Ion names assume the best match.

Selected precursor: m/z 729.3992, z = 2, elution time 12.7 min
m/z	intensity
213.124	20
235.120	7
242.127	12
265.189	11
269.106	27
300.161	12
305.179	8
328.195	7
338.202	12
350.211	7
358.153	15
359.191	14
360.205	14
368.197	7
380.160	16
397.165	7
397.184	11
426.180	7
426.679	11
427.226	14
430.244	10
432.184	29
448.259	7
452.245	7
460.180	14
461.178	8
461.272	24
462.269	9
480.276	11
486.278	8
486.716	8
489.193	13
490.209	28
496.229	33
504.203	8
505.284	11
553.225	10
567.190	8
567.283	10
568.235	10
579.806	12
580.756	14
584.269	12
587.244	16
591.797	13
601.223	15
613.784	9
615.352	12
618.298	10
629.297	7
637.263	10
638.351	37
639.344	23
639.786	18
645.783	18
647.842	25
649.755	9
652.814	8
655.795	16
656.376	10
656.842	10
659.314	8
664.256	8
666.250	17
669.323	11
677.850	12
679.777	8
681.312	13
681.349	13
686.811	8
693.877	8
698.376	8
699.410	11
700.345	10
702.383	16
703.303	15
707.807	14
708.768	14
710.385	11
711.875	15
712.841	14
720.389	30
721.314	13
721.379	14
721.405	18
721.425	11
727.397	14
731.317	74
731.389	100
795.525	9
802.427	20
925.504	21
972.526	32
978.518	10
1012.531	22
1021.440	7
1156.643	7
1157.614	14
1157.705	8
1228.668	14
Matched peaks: y7 at 731.39, y8 at 802.43, y10 at 972.53, y12 at 1157.61, y13 at 1228.67, b7 at 656.38, b8 at 727.40, b10 at 925.50, b11 at 1012.53, y14-NH3^2 at 656.84, b2-NH3 at 213.12, b7-H2O at 638.35, b7-NH3 at 639.34, b8-NH3 at 710.39, b14-NH3^2 at 647.84, a8 at 699.41, parent-H2O^2 at 720.39
Possible identities: {"KTAQGGLAPTSPTTK": 0.65, "KTAQGGIAPTSPTTK": 0.30}

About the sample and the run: The sample derives from Flavobacterium sp. F52. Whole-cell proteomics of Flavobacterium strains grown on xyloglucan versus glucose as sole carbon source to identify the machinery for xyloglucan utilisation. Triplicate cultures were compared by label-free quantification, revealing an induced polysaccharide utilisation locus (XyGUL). Conditions of this sample: strain: DSM2064 (UW101); material: whole cells; medium: minimal A medium with xyloglucan. Enzyme used for proteolysis: trypsin. Analysis was carried out on Orbitrap Fusion.